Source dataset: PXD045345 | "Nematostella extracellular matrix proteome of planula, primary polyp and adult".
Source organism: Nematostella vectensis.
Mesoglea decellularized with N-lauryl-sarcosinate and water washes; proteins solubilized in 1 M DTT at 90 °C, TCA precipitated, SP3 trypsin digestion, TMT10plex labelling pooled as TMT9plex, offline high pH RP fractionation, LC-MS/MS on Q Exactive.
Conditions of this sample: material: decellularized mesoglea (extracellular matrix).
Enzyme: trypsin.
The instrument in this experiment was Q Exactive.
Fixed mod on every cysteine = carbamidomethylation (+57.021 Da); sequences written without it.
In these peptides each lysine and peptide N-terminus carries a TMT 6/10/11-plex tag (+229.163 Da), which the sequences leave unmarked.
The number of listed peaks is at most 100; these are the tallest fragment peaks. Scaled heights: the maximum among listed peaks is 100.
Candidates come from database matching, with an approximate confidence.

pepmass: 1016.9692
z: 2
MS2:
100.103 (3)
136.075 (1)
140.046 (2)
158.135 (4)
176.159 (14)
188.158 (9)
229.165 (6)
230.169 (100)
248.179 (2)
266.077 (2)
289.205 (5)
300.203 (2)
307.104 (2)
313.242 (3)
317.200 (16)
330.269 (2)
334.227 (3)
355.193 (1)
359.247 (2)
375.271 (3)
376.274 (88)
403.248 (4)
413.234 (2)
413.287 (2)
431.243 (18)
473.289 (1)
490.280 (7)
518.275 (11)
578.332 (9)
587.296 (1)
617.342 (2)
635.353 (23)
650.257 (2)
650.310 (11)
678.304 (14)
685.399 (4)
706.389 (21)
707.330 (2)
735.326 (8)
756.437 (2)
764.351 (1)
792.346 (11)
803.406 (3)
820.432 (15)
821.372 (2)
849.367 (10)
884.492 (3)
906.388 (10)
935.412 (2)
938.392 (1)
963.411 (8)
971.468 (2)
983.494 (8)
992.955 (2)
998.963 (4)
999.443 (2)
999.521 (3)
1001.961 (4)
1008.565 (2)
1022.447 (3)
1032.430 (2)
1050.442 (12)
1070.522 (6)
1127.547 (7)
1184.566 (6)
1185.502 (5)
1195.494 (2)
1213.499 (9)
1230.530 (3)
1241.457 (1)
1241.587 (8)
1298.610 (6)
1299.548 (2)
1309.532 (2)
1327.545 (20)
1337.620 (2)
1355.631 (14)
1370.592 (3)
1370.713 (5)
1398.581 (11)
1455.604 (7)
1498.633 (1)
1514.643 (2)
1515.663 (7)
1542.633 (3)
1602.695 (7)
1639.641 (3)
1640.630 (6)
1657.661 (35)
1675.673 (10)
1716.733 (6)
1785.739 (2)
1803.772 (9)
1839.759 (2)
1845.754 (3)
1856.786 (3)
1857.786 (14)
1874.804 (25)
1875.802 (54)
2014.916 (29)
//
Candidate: SNSCGGGGGSYNAGSDK 99%
Formula: C75[13C]8H131N23[15N]2O32S; Calculated mass: 2031.9322 Da; Precursor mass error: -4.1 ppm; Intensity explained: 71%; Bonds covered: 16 of 16; Observed mass: 2031.924 Da
Marked peaks:
whole tag 230.17
y1 376.27
b16 1657.66
y4 635.35
y5 706.39
b12 1327.55
b2 431.24
b1 317.20
y6 820.43
y13 1355.63
b4 678.30
b10 1050.44
b6 792.35
a4 650.31
b13 1398.58
b3 518.28
b7 849.37
b8 906.39
y3 578.33
b11 1213.50
y7 983.49
y11 1241.59
b5 735.33
b9 963.41
y14 1515.66
a3 490.28
y15 1602.70
b14 1455.60
y9 1127.55
y12 1298.61
y10 1184.57
y8 1070.52
y16 1716.73
b16-NH3 1640.63
a11 1185.50
a1 289.21
a2 403.25
a13 1370.59
a10 1022.45
b15 1542.63
b16-H2O 1639.64
y6-NH3 803.41
y1-NH3 359.25
b11-H2O 1195.49
b10-H2O 1032.43
b2-H2O 413.23
a7 821.37
y13-H2O 1337.62
a5 707.33
a12 1299.55
a15 1514.64
a9 935.41
b12-H2O 1309.53
y4-H2O 617.34
a6 764.35
y2-H2O 473.29
y14-NH3 1498.63
Imm-Y 136.08